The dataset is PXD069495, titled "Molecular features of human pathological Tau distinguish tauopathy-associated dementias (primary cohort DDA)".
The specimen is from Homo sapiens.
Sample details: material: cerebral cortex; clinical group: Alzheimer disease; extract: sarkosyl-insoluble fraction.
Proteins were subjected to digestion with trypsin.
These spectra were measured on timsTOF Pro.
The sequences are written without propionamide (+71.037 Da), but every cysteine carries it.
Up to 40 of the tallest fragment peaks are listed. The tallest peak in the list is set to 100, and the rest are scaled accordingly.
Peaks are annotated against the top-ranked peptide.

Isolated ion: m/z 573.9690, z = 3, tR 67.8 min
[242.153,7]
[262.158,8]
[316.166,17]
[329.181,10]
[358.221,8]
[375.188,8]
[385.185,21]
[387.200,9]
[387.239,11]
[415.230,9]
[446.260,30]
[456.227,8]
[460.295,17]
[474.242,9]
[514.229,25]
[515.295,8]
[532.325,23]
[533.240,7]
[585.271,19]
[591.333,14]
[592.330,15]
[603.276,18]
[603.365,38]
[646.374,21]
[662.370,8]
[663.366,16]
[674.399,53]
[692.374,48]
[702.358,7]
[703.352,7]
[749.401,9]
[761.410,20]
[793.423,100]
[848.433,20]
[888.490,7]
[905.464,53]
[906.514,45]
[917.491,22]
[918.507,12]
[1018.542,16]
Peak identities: internal APF (316.166), y3-H2O (329.181), internal APFA (387.200), y4 (446.260), b5-H2O (514.229), b6-H2O (585.271), b6 (603.276), y6 (646.374), b7 (702.358), y7 (761.410), y8 (848.433), y9 (905.464), y10 (1018.542)
Peptide call: ESAPFAVIGSN[Deamidated]TVVEAK, good
PTMs: deamidation on N11 | Molecular formula: C76H122N18O27 | Precursor error: +7.3 ppm | Share of listed intensity explained: 33% | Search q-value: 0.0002 | Protein match: Septin-5 (SEPTIN5, Q99719) | Residues: 240-256 | Taxon: Homo sapiens | Precursor neutral mass: 1718.885 Da | Residues the ladder does not order: E1-A6, T12-V13, V14-K17